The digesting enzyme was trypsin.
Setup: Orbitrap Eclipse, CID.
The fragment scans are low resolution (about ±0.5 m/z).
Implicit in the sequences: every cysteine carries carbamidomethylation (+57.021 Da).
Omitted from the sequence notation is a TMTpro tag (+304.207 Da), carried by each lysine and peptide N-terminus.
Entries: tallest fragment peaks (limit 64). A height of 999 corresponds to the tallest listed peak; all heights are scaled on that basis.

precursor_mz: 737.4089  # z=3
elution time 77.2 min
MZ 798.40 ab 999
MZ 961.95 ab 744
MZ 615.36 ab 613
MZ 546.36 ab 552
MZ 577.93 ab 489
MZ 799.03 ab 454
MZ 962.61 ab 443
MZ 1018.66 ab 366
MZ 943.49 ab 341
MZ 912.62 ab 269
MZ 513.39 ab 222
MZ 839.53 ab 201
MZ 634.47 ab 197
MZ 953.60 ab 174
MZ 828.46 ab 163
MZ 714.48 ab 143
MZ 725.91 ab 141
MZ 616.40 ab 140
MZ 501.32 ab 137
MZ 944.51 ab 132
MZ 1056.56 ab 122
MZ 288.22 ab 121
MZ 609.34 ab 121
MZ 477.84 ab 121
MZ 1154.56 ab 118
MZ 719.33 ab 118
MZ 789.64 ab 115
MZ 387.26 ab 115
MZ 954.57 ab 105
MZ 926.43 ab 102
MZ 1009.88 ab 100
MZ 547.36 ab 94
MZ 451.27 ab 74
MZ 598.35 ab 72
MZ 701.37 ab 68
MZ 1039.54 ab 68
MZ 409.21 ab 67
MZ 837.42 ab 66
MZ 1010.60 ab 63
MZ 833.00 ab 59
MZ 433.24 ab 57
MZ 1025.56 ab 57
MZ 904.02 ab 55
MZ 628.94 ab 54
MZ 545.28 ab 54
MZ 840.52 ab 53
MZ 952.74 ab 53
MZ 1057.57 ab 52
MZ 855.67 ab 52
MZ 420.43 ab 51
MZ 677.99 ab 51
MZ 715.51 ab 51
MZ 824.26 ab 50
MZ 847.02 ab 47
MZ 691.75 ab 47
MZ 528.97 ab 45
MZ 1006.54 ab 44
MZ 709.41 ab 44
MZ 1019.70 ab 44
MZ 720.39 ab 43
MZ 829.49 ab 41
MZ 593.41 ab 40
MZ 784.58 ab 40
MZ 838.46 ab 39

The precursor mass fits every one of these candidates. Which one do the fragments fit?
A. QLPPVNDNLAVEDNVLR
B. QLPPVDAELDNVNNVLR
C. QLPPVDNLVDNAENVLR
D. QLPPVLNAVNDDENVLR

B, namely QLPPVDAELDNVNNVLR. Matching the b and y ions to the spectrum gives 11 for A, 19 for B, 11 for C and 9 for D.

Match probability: 99%
Ion assignments: 288.22 y2+, 387.26 y3+, 501.32 y4+, 615.36 y5+, 714.48 y6+, 828.46 y7+, 943.49 y8+, 1056.56 y9+, 528.97 y9++, 593.41 y10++, 628.94 y11++, 784.58 y14++, 833.00 y15++, 433.24 b1+, 546.36 b2+, 839.53 b5+, 477.84 b6++, 1025.56 b7+, 513.39 b7++, 1154.56 b8+, 577.93 b8++, 634.47 b9++, 798.40 b12++, 855.67 b13++, 912.62 b14++, 961.95 b15++, 1018.66 b16++, 598.35 y5-NH3+, 926.43 y8-NH3+, 1039.54 y9-NH3+, 789.64 b12-H2O++, 547.36 b2+ iso1, 616.40 y5+ iso1, 715.51 y6+ iso1, 829.49 y7+ iso1, 840.52 b5+ iso1, 944.51 y8+ iso1, 1057.57 y9+ iso1